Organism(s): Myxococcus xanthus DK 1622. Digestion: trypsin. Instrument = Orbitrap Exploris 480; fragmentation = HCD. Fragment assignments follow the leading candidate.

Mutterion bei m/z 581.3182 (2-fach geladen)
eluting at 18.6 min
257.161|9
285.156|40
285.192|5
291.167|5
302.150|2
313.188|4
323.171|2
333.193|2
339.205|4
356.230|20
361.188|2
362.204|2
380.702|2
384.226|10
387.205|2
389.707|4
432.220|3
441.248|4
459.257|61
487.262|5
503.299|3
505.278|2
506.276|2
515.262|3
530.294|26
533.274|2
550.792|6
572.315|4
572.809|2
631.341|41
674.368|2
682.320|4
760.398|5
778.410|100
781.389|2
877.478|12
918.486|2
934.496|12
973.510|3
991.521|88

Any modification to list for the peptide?
No, there is none to report.

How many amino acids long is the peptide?
13 residues in total.

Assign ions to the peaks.
a4	257.16
b4	285.16
y3	291.17
internal VGGV	313.19
a5	356.23
internal GGVF	361.19
y4	362.20
y8-H2O^2+	380.70
b5	384.23
y8^2+	389.71
y5-H2O	441.25
y5	459.26
y11-H2O^2+	487.26
y6	530.29
prec-H2O^2+	572.32
prec-NH3^2+	572.81
y7	631.34
y8-H2O	760.40
y8	778.41
y9	877.48
y10	934.50
y11-H2O	973.51
y11	991.52

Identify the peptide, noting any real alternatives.
  AVGGVFTAPAGSK (prob. 0.99)

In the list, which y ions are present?
y3, y4, y5, y6, y7, y8, y9, y10 and y11.